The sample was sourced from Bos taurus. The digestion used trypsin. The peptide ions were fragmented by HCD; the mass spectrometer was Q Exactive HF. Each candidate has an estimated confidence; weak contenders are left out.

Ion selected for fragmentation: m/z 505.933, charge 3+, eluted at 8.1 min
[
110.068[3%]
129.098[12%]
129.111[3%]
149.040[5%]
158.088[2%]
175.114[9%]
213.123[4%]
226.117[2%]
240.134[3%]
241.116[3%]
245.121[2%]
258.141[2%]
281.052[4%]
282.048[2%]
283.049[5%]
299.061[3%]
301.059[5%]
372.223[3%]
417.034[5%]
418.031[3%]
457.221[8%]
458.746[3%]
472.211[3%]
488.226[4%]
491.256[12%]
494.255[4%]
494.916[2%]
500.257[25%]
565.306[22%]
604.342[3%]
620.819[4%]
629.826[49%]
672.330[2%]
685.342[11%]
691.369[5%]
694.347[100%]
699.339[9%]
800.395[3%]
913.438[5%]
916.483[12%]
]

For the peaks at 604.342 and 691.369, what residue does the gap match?
Observed 87.027, residue mass 87.032, matched to serine (S).

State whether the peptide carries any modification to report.
No reportable modification.

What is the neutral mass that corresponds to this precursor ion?
Applying (m/z − 1.00728) × 3 yields 1514.777 Da.

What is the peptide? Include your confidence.
KEEGRPQSLGTASR
Probability correct: 0.99

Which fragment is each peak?
491.256 y5; 604.342 y6; 691.369 y7; 916.483 y9; 458.746 y9++; 565.306 y11++; 629.826 y12++; 694.347 y13++; 258.141 b2; 245.121 y2-NH3; 620.819 y12-H2O++; 685.342 y13-H2O++; 240.134 b2-H2O; 241.116 b2-NH3; 500.257 p-NH3+++; 226.117 internal-PQ; 472.211 internal-EEGR; 129.111 imm(R)

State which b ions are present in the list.
b2.